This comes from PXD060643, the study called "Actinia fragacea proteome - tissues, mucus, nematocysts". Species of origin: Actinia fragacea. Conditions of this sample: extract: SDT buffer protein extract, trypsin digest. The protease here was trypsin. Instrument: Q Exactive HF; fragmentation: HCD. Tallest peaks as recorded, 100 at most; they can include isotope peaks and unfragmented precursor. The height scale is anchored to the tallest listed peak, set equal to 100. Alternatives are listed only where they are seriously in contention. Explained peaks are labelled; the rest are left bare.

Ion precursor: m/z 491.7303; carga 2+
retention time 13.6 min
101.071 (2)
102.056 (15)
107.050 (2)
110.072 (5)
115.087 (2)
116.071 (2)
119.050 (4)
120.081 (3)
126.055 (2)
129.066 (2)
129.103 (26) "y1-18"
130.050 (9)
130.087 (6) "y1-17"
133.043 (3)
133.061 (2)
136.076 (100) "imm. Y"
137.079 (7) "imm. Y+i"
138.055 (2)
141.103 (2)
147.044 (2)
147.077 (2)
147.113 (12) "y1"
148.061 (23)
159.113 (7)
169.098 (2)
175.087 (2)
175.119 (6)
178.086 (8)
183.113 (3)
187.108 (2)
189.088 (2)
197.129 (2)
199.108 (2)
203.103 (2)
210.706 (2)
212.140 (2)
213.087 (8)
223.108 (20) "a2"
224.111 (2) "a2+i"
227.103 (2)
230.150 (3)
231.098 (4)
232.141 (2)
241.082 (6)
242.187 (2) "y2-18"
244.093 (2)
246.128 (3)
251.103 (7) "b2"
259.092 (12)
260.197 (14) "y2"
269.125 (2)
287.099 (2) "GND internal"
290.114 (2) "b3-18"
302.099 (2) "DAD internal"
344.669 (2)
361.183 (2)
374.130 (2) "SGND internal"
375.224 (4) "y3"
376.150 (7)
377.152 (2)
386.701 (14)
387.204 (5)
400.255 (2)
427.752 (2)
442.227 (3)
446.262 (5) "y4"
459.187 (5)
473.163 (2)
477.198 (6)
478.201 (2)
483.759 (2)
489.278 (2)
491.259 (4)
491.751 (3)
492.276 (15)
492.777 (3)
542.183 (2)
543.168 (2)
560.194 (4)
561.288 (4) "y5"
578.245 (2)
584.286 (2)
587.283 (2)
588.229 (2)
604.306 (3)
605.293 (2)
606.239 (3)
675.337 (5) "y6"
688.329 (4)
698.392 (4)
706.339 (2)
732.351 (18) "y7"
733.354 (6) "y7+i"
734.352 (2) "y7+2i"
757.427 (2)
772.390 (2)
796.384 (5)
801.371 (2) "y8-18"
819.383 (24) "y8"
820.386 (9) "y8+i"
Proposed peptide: YSGNDADLK
Estimated confidence: 0.99
Modified residues: none
Calculated monoisotopic mass: 981.4403 Da
Mass error: +5.8 ppm
Cleavages seen: 8 of 8
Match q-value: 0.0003
Protein match: 50 kDa hatching enzyme-like (LOC116286565, A0A6P8GZR6)
Precursor neutral mass: 981.446 Da
Termini: one end was not made by the enzyme
Stretches of unproven order: none